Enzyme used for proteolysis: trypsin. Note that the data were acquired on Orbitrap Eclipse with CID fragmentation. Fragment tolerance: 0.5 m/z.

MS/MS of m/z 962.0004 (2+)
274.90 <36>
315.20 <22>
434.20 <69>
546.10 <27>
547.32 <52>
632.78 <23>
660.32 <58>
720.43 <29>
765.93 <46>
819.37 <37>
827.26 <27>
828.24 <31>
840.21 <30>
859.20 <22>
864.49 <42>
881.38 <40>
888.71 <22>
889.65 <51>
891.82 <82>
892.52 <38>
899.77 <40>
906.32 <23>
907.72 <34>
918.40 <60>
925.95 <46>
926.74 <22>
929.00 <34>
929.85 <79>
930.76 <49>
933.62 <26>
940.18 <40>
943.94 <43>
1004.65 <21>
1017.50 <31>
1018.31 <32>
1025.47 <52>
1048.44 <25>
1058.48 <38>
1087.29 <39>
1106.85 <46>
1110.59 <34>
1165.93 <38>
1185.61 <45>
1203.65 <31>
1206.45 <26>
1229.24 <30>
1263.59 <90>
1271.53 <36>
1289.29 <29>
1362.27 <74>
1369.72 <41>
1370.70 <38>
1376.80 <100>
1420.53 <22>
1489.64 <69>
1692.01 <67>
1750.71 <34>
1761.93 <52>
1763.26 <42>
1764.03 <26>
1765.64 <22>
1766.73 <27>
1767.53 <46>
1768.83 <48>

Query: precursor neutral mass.
Mass (neutral) 1921.986 Da, computed as (m/z − 1.00728) × 2.

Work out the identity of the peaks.
720.43 [y7], 819.37 [y8 +V], 906.32 [y9 +S], 1206.45 [y12 +TAQ], 1263.59 [y13 +G], 632.78 [y13^2], 1376.80 [y14 +L], 1489.64 [y15 +I], 434.20 [b1 +(tmtpro)-E], 547.32 [b2 +I], 660.32 [b3 +L], 889.65 [b6 +GTA], 1017.50 [b7 +Q], 1203.65 [b9 +SV], 1692.01 [b14]

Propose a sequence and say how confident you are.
{"(tmtpro)-EILGTAQSVGCNVDGR": "near certain"}

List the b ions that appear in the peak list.
b1, b2, b3, b6, b7, b9 and b14.

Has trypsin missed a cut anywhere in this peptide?
No site was missed.

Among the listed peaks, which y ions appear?
y7, y8, y9, y12, y13, y14 and y15.